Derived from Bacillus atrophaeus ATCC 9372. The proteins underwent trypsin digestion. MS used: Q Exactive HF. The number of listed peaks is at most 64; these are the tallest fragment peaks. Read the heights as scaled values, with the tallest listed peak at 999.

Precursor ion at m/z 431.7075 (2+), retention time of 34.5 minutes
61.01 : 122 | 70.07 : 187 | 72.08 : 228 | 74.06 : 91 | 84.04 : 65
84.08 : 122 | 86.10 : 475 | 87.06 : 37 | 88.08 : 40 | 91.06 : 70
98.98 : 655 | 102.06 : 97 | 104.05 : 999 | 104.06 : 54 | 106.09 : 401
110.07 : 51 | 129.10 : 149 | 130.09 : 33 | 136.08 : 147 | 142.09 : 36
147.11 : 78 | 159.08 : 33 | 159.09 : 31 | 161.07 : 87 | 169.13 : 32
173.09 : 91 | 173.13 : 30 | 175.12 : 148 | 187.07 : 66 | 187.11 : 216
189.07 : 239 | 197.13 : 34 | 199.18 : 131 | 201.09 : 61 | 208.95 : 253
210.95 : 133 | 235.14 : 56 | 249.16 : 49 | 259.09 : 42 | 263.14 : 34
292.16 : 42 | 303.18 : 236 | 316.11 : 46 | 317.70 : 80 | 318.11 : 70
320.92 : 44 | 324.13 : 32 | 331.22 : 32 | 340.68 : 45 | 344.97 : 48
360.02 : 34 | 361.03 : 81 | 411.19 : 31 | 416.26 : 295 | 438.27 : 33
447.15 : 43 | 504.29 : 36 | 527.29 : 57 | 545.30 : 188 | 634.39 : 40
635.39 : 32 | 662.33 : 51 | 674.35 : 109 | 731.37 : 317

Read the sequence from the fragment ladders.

The precursor ion (m/z 431.7075, charge 2+) has a neutral mass of 861.400 Da.

y series (read from the C-terminus; start 19.018, water plus a proton):
y1 175.12: +156.10 = R
y? 303.18: +128.06 = a gap that may be Q, or A + G (this step gives no order)
y? 416.26: +113.08 = L/I
y? 545.30: +129.04 = E
y? 674.35: +129.05 = E
y? 731.37: +57.02 = G
From the final y ion to the full peptide (MH+): 131.04 = M

From a start of one proton (1.007), the b ions read from the N-terminal end:
b2 189.07: +188.06 = a gap that may be G + M, or S + T (this step gives no order)
b3 318.11: +129.04 = E
b4 447.15: +129.04 = E

The steps fix MGEEL(128.06 Da)R, where a mass stands for residues that they leave open. Mass does not tell L from I, so L stands for either.

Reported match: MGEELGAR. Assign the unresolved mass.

128.06 Da is GA, whose residues add up to 128.059.
The peptide's calculated mass is 861.401 Da.

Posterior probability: 99%
What each peak is:
ion	m/z
immonium E-H2O	84.04
immonium L/I	86.10
immonium E	102.06
immonium M	104.05
internal GE-CO	159.08
a2	161.07
y1	175.12
internal GE	187.07
b2	189.07
internal EE	259.09
y3	303.18
internal GEE	316.11
b3	318.11
y4	416.26
b4	447.15
y5-H2O	527.29
y5	545.30
y6	674.35
y7	731.37